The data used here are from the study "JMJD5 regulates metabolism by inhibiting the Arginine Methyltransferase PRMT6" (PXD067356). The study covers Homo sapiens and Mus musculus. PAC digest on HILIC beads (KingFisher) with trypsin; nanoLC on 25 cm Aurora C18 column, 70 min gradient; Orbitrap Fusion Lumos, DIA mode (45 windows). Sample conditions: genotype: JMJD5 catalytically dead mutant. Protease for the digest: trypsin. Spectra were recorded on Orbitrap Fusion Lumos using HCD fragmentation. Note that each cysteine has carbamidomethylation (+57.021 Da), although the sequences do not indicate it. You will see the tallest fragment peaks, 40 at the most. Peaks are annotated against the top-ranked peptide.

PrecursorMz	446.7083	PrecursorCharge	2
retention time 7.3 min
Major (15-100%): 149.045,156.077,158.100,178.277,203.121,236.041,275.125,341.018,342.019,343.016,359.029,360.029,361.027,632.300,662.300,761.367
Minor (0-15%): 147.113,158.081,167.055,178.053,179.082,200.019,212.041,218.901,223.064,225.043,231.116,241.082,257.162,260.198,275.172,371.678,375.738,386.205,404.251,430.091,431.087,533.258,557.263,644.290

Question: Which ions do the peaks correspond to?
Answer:
147.113,y1
275.172,y2
533.258,y4
662.300,y5
761.367,y6
231.116,b2
257.162,y2-H2O
386.205,y3-H2O
644.290,y5-H2O
203.121,a2

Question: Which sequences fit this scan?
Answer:
1) MVEEEQK | near certain

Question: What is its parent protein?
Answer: Pericentriolar material 1 protein (PCM1, Q15154, Homo sapiens), residues 1985 to 1991.

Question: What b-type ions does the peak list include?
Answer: b2.